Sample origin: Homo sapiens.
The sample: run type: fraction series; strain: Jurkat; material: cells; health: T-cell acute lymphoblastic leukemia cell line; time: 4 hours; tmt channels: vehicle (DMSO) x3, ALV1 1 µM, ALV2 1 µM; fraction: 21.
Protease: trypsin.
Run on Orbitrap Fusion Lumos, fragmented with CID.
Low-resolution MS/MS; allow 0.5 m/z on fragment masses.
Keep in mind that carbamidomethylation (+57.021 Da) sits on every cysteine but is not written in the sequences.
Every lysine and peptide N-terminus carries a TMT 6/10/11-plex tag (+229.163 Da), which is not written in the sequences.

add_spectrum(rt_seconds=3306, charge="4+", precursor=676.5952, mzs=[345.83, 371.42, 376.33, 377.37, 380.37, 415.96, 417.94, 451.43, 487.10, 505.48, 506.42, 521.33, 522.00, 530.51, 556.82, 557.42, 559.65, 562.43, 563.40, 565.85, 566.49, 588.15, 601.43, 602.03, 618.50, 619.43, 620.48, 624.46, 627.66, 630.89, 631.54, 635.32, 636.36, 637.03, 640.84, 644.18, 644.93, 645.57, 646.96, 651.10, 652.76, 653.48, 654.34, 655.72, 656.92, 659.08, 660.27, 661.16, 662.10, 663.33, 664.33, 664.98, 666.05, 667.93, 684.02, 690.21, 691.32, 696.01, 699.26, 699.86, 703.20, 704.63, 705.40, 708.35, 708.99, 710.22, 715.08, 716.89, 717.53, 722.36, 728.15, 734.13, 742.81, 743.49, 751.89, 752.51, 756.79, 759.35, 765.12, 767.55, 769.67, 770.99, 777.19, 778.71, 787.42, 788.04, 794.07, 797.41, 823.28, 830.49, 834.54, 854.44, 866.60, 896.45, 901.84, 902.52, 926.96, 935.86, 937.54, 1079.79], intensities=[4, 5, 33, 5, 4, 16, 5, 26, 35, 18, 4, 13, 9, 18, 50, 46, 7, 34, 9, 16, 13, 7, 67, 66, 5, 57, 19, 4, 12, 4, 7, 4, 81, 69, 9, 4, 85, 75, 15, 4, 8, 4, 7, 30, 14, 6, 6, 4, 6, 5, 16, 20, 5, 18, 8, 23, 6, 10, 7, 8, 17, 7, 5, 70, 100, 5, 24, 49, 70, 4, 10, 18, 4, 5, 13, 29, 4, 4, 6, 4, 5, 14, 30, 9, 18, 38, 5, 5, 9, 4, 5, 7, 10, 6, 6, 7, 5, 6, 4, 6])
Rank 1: SAAAASAAAASAASGSPGPGEGSAGGEK
Est. probability: 99%
PTMs: only the fixed ones | Theoretical neutral mass: 2702.3513 Da | Explained intensity: 32% | Protein's organism: Homo sapiens | Observed mass: 2702.352 Da
Ions assigned:
| m/z | ion |
|---|---|
| 644.93 | b14++ |
| 708.35 | y14++ |
| 601.43 | b5 |
| 619.43 | y4 |
| 716.89 | b16++ |
| 562.43 | y3 |
| 376.33 | y1 |
| 451.43 | b9++ |
| 620.48 | y4 isotope |
| 530.51 | b4 or b11++ |
| 505.48 | y2 |
| 787.42 | y16++ |
| 415.96 | b8++ |
| 751.89 | y15++ |
| 866.60 | y18++ |
| 563.40 | y3 isotope |
| 823.28 | y17++ |
| 834.54 | y7 |
| 377.37 | y1 isotope |
| 506.42 | y2 isotope |
| 830.49 | b8 |
| 937.54 | y20++ |